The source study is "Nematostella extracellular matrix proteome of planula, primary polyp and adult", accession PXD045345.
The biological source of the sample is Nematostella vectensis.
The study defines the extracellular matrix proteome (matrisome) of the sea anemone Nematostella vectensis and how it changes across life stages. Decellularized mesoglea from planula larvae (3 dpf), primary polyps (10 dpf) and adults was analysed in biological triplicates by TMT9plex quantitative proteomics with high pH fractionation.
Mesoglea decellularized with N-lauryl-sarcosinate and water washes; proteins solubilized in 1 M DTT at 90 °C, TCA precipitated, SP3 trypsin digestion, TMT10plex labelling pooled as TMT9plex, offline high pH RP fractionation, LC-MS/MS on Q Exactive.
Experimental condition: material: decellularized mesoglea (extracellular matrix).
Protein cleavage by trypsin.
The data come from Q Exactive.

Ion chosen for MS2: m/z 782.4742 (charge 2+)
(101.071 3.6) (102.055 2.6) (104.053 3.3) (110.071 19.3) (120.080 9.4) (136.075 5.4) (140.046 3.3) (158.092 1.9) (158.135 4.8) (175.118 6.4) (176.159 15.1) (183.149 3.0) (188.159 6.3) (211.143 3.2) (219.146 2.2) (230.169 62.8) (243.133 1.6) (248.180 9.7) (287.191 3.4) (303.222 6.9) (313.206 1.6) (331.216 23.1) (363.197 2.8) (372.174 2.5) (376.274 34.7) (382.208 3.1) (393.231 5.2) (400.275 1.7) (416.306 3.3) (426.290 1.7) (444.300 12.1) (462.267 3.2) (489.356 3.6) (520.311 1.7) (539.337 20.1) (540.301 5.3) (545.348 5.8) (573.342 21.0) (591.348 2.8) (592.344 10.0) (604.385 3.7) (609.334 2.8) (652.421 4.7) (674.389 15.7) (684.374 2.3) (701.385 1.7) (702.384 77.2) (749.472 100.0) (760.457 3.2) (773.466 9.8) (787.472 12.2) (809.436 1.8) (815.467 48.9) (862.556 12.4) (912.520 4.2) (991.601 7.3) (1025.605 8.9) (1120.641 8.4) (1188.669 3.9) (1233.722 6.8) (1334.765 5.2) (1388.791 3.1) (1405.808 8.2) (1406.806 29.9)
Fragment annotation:
102.055: Imm-E
136.075: Imm-Y
183.149: IP-CO internal
211.143: IP internal
230.169: tag ion
243.133: LE internal
303.222: a1+
331.216: b1+
372.174: LEE internal
376.274: y1+
416.306: a2+
426.290: b2-H2O+
444.300: b2+
539.337: y2+
545.348: a3+
573.342: b3+
652.421: y3+
674.389: a4+
684.374: b4-H2O+
702.384: b4+
749.472: y4+
773.466: p-H2O++
787.472: a5+
815.467: b5+
862.556: y5+
912.520: b6+
991.601: y6+
1025.605: b7+
1120.641: y7+
1188.669: b8+
1233.722: y8+
Candidate: [+229.1629]-TLEEIPLYK[+229.1629]
How sure: 99%
Modifications: a TMT 6/10/11-plex tag on the N-terminus and a TMT 6/10/11-plex tag on K9
Theoretical neutral mass: 1562.9325 Da
Error: +0.8 ppm
Explained intensity: 74%
Bond coverage: 8 of 8
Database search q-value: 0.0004